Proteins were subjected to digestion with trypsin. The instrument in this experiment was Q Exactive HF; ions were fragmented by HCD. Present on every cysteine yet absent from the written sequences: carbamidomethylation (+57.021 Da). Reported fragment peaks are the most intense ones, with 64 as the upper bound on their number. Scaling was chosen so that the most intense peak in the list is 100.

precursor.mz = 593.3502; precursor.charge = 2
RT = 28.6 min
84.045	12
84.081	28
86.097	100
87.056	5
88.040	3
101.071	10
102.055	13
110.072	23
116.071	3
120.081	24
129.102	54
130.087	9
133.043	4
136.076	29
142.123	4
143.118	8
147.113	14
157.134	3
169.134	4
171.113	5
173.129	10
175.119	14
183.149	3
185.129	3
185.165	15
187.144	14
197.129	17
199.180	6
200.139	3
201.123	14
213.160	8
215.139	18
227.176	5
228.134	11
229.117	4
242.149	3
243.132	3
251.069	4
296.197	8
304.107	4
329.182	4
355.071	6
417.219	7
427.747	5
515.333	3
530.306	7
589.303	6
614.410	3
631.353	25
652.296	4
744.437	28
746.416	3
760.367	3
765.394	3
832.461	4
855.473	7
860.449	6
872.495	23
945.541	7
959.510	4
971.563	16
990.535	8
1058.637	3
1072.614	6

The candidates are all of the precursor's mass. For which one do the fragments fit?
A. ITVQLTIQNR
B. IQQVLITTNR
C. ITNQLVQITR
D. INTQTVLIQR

A. Number of matched b and y ions: 9 for A, 3 for B, 5 for C and 4 for D.

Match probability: 99%
Peaks accounted for: imm(L/I) = 86.097, y6 = 744.437, y5 = 631.353, y7 = 872.495, b2 = 215.139, b2-18 = 197.129, y8 = 971.563, internal TV = 201.123, y1 = 175.119, a2 = 187.144, imm(Q-17) = 84.045, internal VQ = 228.134, imm(Q) = 101.071, internal TV-28 = 173.129, b3-18 = 296.197, y4 = 530.306, y7-17 = 855.473, y3 = 417.219, y9 = 1072.614, y7-18^2 = 427.747, imm(N) = 87.056, internal TVQ = 329.182, internal VQ-28 = 200.139, internal QL = 242.149